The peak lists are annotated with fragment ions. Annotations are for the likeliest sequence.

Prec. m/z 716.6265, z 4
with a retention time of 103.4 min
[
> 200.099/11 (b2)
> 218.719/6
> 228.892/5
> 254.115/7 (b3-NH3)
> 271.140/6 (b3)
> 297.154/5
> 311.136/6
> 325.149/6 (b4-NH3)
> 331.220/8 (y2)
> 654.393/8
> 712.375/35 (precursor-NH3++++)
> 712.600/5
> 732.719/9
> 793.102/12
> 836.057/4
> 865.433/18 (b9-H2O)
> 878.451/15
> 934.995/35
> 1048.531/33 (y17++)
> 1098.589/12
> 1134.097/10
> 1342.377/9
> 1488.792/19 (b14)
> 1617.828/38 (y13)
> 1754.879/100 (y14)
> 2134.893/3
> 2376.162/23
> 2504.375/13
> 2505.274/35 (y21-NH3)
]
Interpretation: QAAAQQAVDILHEISTILNC(cam)QLDRR, 90%
PTMs: carbamidomethylation on C20 | Monoisotopic mass: 2862.4770 Da | Precursor error: -0.0 ppm | Bonds covered: 7 of 24 | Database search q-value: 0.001 | Neutral mass: 2862.477 Da | Order not shown by the fragments: Q1-A2, A4-V8, D9-L11, E13-I14, S15-D23

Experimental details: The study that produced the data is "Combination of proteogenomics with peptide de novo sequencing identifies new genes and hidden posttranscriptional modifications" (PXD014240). The sample comes from Sordaria macrospora. Recorded for this sample: strain: R19027 (wild type); genotype: wild type; genome: PRJNA391581; material: mycelium; time: 7 days; medium: BMM liquid medium; method: trypsin digestion, pH 8. The protein sample was treated with trypsin for digestion.